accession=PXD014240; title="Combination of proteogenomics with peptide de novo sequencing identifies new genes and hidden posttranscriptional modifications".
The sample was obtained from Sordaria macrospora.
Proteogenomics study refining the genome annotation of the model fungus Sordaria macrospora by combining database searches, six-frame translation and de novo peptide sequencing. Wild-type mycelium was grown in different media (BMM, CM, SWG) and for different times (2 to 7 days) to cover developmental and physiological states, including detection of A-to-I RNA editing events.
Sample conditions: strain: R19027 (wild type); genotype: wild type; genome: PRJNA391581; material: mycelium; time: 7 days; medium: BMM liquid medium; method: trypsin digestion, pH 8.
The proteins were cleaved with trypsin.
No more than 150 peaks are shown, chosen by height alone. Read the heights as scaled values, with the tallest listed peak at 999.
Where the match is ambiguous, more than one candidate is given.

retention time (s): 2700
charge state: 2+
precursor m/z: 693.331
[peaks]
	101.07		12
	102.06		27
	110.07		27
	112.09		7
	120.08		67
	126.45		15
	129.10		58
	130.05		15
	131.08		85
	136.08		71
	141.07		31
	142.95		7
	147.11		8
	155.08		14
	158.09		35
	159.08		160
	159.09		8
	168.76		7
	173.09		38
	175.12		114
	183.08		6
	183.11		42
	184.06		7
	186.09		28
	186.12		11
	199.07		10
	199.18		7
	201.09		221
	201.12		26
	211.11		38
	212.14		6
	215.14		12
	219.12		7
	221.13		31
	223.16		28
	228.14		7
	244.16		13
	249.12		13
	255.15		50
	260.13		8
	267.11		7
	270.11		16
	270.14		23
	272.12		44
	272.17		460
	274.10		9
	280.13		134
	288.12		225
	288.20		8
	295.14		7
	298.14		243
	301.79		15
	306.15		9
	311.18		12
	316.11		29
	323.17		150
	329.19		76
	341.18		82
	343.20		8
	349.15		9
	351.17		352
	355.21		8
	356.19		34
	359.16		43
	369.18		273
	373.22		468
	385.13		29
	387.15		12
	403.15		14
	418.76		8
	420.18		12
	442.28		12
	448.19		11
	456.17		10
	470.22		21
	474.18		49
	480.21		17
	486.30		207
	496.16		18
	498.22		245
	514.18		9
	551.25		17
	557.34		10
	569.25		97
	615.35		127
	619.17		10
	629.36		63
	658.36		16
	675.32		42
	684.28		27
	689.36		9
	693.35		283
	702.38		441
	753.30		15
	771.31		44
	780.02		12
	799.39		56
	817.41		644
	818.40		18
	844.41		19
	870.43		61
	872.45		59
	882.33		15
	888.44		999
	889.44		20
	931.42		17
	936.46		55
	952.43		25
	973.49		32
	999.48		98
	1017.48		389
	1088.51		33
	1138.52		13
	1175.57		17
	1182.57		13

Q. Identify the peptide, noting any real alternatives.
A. (pyro)-QVSAEADSEITPR 99%

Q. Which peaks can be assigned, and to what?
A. 175.12 = y1; 272.17 = y2; 373.22 = y3; 486.30 = y4; 615.35 = y5; 702.38 = y6; 817.41 = y7; 888.44 = y8; 1017.48 = y9; 1088.51 = y10; 211.11 = b2; 298.14 = b3; 369.18 = b4; 498.22 = b5; 569.25 = b6; 684.28 = b7; 771.31 = b8; 158.09 = y1-NH3; 255.15 = y2-NH3; 355.21 = y3-H2O; 356.19 = y3-NH3; 799.39 = y7-H2O; 870.43 = y8-H2O; 999.48 = y9-H2O; 280.13 = b3-H2O; 351.17 = b4-H2O; 480.21 = b5-H2O; 551.25 = b6-H2O; 753.30 = b8-H2O; 183.11 = a2; 270.14 = a3; 341.18 = a4; 470.22 = a5; 131.08 = int SA-CO; 141.07 = int SA-H2O; 159.08 = int SA; 173.09 = int AE-CO; 183.08 = int AE-H2O; 201.09 = int AE; 215.14 = int IT; 270.11 = int SAE-H2O; 272.12 = int AEA; 288.12 = int SAE; 316.11 = int EAD; 359.16 = int SAEA; 387.15 = int AEAD; 403.15 = int EADS; 101.07 = imm(Q); 102.06 = imm(E); 112.09 = imm(R-NH3)

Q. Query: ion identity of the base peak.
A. Peak m/z 888.44 -> y8: the last 8 residues (ADSEITPR), charge 1+.

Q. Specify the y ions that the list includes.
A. y1, y2, y3, y4, y5, y6, y7, y8, y9 and y10.

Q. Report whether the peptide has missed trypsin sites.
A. The peptide contains none.

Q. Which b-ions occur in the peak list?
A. b2, b3, b4, b5, b6, b7 and b8.